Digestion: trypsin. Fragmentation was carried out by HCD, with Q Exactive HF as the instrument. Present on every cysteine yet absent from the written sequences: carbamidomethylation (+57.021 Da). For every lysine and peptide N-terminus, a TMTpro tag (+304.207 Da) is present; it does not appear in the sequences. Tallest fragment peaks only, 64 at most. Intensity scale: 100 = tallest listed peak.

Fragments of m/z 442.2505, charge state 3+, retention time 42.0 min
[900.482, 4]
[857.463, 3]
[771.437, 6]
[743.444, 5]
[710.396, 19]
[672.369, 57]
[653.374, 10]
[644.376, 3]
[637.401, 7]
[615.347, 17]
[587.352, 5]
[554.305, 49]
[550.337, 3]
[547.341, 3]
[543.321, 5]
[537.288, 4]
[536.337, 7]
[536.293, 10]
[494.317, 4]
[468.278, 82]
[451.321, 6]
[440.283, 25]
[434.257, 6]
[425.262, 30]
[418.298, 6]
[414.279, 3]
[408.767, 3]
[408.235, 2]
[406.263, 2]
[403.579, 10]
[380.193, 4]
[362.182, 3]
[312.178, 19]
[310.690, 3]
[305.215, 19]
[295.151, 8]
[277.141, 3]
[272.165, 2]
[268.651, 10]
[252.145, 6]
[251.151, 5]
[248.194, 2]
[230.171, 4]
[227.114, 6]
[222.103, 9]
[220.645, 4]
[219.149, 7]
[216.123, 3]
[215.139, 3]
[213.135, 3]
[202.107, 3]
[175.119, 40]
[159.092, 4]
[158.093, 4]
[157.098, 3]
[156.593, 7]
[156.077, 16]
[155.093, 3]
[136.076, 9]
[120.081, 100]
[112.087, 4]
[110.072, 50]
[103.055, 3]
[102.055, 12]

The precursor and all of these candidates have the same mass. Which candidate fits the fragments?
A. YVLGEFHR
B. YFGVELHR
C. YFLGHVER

B - YFGVELHR. Matched b and y ions per candidate: 5 for A, 14 for B and 5 for C.

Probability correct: 0.99
Fragment annotation: 102.055 imm E | 110.072 imm H | 112.087 imm R-NH3 | 120.081 imm F | 136.076 imm Y | 156.593 y2++ | 157.098 GV internal | 158.093 y1-NH3 | 175.119 y1 | 213.135 y3++ | 251.151 LH internal | 268.651 y4-H2O++ | 295.151 y2-NH3 | 305.215 tag ion | 312.178 y2 | 362.182 ELH-H2O internal | 380.193 ELH internal | 408.235 y3-NH3 | 425.262 y3 | 440.283 a1 | 468.278 b1 | 536.293 y4-H2O | 554.305 y4 | 587.352 a2 | 615.347 b2 | 644.376 a3 | 653.374 y5 | 672.369 b3 | 710.396 y6 | 743.444 a4 | 771.437 b4 | 857.463 y7 | 900.482 b5